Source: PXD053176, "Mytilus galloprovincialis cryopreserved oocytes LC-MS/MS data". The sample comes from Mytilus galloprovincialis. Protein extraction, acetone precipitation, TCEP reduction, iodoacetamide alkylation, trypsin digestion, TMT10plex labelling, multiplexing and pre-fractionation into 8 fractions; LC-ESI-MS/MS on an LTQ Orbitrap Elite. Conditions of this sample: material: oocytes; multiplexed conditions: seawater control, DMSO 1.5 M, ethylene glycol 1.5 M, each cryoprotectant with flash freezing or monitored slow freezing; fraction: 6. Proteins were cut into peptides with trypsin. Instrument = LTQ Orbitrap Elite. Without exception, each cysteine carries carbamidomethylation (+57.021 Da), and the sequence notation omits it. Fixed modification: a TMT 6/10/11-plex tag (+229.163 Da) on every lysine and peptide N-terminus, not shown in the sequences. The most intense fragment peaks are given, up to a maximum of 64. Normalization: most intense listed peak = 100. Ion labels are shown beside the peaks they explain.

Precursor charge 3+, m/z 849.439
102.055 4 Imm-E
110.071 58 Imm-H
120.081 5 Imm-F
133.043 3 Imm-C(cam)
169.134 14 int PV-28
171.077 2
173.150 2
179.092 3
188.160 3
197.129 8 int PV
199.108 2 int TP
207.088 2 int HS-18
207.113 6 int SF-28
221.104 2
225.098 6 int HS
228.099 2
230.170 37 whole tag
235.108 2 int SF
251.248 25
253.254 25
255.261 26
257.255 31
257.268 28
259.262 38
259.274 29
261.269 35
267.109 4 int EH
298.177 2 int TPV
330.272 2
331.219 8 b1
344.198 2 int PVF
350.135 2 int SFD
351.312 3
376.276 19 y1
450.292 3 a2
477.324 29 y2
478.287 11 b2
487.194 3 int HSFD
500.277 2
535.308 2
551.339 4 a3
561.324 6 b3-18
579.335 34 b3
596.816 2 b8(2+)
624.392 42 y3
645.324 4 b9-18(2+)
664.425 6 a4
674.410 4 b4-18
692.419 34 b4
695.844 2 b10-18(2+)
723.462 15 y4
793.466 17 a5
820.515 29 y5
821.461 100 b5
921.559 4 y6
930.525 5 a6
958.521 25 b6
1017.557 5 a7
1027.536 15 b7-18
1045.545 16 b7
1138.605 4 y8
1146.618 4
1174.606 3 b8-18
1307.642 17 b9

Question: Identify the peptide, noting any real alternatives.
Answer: TFTLEHSFDTGCTPVFTK
Probability: 99%

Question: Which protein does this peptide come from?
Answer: ER membrane protein complex subunit 10 (MGAL_10B032936, A0A8B6BNW5), residues 11 to 28.

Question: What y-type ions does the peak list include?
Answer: y1, y2, y3, y4, y5, y6 and y8.

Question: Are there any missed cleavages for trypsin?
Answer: None present.